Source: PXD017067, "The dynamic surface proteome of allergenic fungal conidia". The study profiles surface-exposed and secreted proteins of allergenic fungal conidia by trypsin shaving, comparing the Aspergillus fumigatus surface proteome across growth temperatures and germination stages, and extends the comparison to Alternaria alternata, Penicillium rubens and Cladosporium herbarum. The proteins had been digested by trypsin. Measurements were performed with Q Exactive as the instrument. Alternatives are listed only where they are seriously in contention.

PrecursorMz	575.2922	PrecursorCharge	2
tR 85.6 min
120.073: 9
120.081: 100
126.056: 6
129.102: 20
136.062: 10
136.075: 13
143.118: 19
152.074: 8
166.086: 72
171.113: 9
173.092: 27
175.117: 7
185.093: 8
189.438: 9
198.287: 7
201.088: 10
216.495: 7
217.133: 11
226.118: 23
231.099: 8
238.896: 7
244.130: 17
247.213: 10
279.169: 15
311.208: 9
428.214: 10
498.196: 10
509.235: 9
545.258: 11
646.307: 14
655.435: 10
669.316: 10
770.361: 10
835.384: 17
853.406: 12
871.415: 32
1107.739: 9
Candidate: AEDKTTPAGIF
Posterior probability: 99%
Modifications: none
Bond coverage: 5 of 10
Neutral mass: 1148.570 Da
Fragment ions:
m/z 120.081: immonium F
m/z 166.086: y1
m/z 871.415: b9
m/z 173.092: a2
m/z 226.118: int PAG
m/z 143.118: int GI-CO
m/z 244.130: int DK
m/z 279.169: y2
m/z 646.307: b6
m/z 853.406: b9-H2O
m/z 545.258: b5
m/z 201.088: b2
m/z 171.113: int GI